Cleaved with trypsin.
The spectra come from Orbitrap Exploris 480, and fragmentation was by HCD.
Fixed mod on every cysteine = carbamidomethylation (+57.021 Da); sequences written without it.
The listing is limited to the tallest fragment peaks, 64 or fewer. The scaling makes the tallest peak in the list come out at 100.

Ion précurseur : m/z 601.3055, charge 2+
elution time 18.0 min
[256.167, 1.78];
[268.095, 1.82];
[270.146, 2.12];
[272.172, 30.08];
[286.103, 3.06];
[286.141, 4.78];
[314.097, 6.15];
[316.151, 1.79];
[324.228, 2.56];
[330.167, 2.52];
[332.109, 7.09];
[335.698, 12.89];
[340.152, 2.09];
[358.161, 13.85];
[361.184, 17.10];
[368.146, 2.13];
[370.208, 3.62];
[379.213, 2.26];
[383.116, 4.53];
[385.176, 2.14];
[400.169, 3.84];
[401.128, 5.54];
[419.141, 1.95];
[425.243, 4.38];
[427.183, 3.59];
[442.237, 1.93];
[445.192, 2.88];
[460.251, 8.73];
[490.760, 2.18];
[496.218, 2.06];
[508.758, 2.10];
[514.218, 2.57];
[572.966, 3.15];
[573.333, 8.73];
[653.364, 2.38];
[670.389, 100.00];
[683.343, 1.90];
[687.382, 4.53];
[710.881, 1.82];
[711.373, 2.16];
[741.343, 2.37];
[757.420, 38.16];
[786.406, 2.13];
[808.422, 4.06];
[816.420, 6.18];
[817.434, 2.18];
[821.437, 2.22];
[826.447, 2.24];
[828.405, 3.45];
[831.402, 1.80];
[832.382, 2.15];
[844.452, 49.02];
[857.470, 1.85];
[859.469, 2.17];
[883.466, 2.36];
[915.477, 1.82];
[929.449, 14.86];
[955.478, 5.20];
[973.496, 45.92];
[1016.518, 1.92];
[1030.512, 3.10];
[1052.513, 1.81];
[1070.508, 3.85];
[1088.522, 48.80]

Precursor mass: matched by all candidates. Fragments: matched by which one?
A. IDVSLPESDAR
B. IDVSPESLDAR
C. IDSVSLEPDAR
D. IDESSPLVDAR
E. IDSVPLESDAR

Option D. Compare the matched b and y ions: 3 for A, 3 for B, 4 for C, 12 for D and 4 for E.

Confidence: almost certain
Fragment matches:
ion	m/z
y3	361.18
y4	460.25
y5	573.33
y6	670.39
y6 2+	335.70
y7	757.42
y7 2+	379.21
y8	844.45
y9	973.50
y10	1088.52
b3	358.16
b4	445.19
y4-H2O	442.24
y6-NH3	653.36
y7-H2O 2+	370.21
y8-H2O	826.45
y9-H2O	955.48
y10-H2O	1070.51
b3-H2O	340.15
b4-H2O	427.18
b5-H2O	514.22
a3	330.17
int(VDA)	286.14
int(DES-H2O)	314.10
int(DES)	332.11
int(DESS)	419.14
int(PLVD)	425.24